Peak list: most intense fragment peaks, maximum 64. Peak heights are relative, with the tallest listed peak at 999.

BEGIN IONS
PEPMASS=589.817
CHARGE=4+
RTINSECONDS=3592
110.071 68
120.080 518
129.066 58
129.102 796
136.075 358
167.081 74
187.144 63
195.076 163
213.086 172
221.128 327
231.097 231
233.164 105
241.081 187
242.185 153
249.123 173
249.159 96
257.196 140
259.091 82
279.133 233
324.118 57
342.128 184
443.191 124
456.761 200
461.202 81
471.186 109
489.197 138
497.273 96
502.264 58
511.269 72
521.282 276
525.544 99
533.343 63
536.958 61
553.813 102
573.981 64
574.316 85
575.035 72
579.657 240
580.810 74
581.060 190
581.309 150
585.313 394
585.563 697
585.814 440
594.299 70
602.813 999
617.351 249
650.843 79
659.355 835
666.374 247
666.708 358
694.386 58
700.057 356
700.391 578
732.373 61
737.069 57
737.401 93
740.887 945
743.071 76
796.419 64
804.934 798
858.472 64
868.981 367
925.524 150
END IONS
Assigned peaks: 279.133: y2 +PY, 456.761: y7(2+), 521.282: y8(2+) +E, 602.813: y9(2+) +Y, 659.355: y10(2+) +L, 740.887: y11(2+) +Y, 804.934: y12(2+) +K, 536.958: y12(3+), 868.981: y13(2+) +K, 579.657: y13(3+), 925.524: y14(2+) +L, 617.351: y14(3+), 666.374: y15(3+) +F, 700.057: y16(3+) +T, 743.071: y17(3+) +E, 259.091: b2 +EE, 594.299: y9-NH3(2+), 650.843: y10-NH3(2+), 732.373: y11-NH3(2+), 796.419: y12-NH3(2+), 241.081: b2-H2O, 342.128: b3-H2O, 489.197: b4-H2O, 858.472: b7-H2O, 511.269: b8-H2O(2+), 231.097: a2, 585.313: precursor-H2O(4+), 585.563: precursor-NH3(4+), 221.128: internal TF-CO, 242.185: internal LK, 249.123: internal TF, 257.196: internal KK, 533.343: internal LKKY, 110.071: imm. H, 120.080: imm. F, 136.075: imm. Y, 585.814: precursor-NH3(4+)+i, 666.708: y15(3+)+i, 700.391: y16(3+)+i
Putative IDs:
* EETFLKKYLYEIARRHPY (0.99)
Formula: C111H166N28O29
Monoisotopic mass: 2355.2376 Da
Matched intensity: 79%
Bond coverage: 12 of 17
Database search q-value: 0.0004
Organism: Homo sapiens
Measured neutral mass: 2355.239 Da
Order taken from the database: I12-H16, P17-Y18

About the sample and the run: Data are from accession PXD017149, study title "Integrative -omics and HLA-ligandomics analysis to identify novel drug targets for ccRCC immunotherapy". Biological source: Homo sapiens. The sample: material: tumor tissue; clinical group: clear cell renal cell carcinoma; extract: HLA class II peptides (Tü39 and L243 immunoprecipitation). The samples were not digested with a protease. Spectra were recorded on LTQ Orbitrap using HCD fragmentation.